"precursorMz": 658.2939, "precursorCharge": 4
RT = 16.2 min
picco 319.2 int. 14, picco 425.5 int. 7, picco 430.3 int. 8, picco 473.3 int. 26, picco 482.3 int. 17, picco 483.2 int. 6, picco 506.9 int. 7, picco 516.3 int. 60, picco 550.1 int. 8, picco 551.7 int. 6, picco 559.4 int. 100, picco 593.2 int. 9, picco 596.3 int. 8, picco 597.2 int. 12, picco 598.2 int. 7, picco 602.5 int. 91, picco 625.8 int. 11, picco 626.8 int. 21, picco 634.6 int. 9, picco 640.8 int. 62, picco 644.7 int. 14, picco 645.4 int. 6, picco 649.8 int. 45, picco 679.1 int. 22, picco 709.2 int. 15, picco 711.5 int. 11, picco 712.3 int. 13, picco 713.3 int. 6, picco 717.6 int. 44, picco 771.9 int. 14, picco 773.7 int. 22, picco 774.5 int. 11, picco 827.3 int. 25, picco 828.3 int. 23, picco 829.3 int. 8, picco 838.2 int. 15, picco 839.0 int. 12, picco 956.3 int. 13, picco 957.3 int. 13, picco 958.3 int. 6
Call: (tmt)-K(tmt)FN(deam)HDGEEEEEDDDYGSR
Posterior probability: 95%
Chemical formula: C104[13C]8H162N26[15N]2O45; Error: +0.3 ppm; Cleavages seen: 10 of 17; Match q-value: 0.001; Organism: Homo sapiens; Neutral mass: 2629.146 Da
Peak annotations: {"y3+ +GSR": 319.2, "y4+ +Y": 482.3, "y5+ +D": 597.2, "y6+ +D": 712.3, "y7+ +D": 827.3, "y8+ +E": 956.3, "b3++ +(tmt)-K(tmt)FN(deam)": 425.5, "b7++": 644.7, "b8++ +E": 709.2, "b9++ +E": 773.7, "b9+++": 516.3, "b10++ +E": 838.2, "a1+": 559.4, "y4+ M+1": 483.2, "y6+ M+1": 713.3}

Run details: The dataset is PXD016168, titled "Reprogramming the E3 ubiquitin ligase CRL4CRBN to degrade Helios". The biological material was derived from Homo sapiens. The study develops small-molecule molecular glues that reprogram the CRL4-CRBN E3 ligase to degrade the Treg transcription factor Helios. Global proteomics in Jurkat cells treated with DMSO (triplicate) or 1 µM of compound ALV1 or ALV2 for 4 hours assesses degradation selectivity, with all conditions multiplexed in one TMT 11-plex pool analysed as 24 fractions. The sample: run type: fraction series; strain: Jurkat; material: cells; health: T-cell acute lymphoblastic leukemia cell line; time: 4 hours; tmt channels: vehicle (DMSO) x3, ALV1 1 µM, ALV2 1 µM; fraction: 3. Proteins were proteolysed with trypsin. Mass spectrometer Orbitrap Fusion Lumos, fragmentation CID. Fragment masses are of low resolution, good to about 0.5 m/z.